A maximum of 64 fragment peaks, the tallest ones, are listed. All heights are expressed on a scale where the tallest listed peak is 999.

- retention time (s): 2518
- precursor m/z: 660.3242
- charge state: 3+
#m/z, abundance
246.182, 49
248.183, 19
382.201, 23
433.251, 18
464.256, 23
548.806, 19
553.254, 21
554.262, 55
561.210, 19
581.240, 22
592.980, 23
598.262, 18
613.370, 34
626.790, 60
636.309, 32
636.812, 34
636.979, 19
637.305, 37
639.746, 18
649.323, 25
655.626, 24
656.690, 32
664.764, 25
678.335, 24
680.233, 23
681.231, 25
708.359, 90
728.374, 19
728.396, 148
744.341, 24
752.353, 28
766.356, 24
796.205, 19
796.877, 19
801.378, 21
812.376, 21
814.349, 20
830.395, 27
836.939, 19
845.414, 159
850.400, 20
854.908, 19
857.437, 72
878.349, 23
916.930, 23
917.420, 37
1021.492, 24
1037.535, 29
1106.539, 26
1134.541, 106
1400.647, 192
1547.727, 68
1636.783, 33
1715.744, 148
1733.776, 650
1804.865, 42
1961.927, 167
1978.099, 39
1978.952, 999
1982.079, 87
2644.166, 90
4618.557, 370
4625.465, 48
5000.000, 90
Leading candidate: LRETLDEYNHEFADVK
P(correct): 0.99
Mods: none; Precursor error: +3.8 ppm; Explained intensity: 57%; Cleavages seen: 9 of 15; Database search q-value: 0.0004; Order not fixed by the main ion series: L1-L5, Y8-N9, A13-D14
What each peak is:
  246.182 y2
  708.359 y6
  845.414 y7
  613.370 b5
  728.396 b6
  857.437 b7
  1134.541 b9
  636.309 b10²⁺
  1400.647 b11
  1547.727 b12
  1733.776 b14
  916.930 b15²⁺
  553.254 y9-NH3²⁺
  801.378 b13-NH3²⁺
  1978.952 prec
  636.812 b10²⁺+i

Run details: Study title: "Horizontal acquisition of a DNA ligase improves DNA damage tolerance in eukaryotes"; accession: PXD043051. The sample analysed here came from Adineta vaga. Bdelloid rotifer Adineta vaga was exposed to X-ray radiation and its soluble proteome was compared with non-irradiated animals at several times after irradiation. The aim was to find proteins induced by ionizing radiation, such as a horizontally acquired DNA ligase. Sample details: material: whole animal soluble protein extract. The proteins underwent trypsin digestion. Analysis was carried out on timsTOF Pro.